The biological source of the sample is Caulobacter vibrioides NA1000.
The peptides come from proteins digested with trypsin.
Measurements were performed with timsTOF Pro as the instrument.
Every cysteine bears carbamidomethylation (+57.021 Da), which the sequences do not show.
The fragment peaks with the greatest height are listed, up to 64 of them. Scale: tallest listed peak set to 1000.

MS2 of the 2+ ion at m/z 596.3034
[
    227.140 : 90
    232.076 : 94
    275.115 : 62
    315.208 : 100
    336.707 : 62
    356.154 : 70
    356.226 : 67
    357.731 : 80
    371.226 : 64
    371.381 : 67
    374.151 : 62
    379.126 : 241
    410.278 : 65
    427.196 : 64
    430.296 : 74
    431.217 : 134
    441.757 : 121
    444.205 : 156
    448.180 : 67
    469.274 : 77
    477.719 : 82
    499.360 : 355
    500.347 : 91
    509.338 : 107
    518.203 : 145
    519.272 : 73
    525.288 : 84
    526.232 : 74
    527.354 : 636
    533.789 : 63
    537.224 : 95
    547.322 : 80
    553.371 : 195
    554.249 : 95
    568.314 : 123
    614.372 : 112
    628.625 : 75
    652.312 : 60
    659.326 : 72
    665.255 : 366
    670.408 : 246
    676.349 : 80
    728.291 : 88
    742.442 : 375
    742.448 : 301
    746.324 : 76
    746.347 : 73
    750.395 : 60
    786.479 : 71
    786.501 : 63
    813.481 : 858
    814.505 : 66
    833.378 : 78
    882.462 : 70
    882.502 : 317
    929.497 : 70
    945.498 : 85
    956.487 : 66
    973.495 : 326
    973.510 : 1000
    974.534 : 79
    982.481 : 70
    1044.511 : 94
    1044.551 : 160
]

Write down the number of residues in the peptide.
12 residues long.

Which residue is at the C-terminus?
Glutamate, E.

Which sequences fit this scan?
KVSLVSGAACAE
ID confidence: 0.99
Runners-up: none found

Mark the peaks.
232.076 (int AC), 374.151 (int AACA), 379.126 (y3), 410.278 (b4-H2O), 499.360 (a5), 509.338 (b5-H2O), 527.354 (b5), 665.255 (y7), 742.448 (b8), 813.481 (b9), 956.487 (b10-NH3), 973.510 (b10), 1044.551 (b11)